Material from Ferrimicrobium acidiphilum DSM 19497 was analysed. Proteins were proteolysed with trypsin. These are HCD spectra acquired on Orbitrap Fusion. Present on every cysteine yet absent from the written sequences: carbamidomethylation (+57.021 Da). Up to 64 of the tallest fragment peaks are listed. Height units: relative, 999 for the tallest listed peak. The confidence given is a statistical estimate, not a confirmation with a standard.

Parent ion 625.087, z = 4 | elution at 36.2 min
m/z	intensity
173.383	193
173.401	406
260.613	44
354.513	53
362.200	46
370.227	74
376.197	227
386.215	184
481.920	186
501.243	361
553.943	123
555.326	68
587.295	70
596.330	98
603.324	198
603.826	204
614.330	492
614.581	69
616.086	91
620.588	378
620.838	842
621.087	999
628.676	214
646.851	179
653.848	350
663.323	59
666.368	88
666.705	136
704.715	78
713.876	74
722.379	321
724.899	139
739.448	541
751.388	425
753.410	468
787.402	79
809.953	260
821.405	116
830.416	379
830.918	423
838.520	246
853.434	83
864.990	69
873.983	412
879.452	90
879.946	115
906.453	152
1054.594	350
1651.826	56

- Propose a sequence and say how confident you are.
  VRDLAALVSEHTGVGIQHLDNPR (0.99)

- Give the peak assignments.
  621.087 prec-NH3++++ M+1, 620.838 prec-NH3++++, 739.448 b7, 614.330 y5, 753.410 b15++, 751.388 y6, 830.918 y15++ M+1, 873.983 b17++, 830.416 y15++, 620.588 prec-H2O++++, 501.243 y4, 653.848 y12++, 1054.594 b10, 722.379 y13++, 809.953 b16++, 838.520 b8, 376.197 y6++, 628.676 b18+++, 603.826 y11++ M+1, 603.324 y11++, 481.920 y13+++, 386.215 y3, 646.851 b12++, 724.899 b14++, 666.705 b19+++ M+1, 553.943 y15+++, 821.405 y15-H2O++, 879.946 y16++, 596.330 b11++, 879.452 y7, 666.368 b19+++, 704.715 b20+++, 370.227 b7++, 555.326 b5

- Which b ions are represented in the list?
  b5, b7, b8, b10, b11, b12, b14, b15, b16, b17, b18, b19 and b20.

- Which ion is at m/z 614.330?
  m/z 614.330 = y5; the last 5 residues (LDNPR), charge 1+.

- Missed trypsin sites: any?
  No cut occurred after R2, so the count is 1.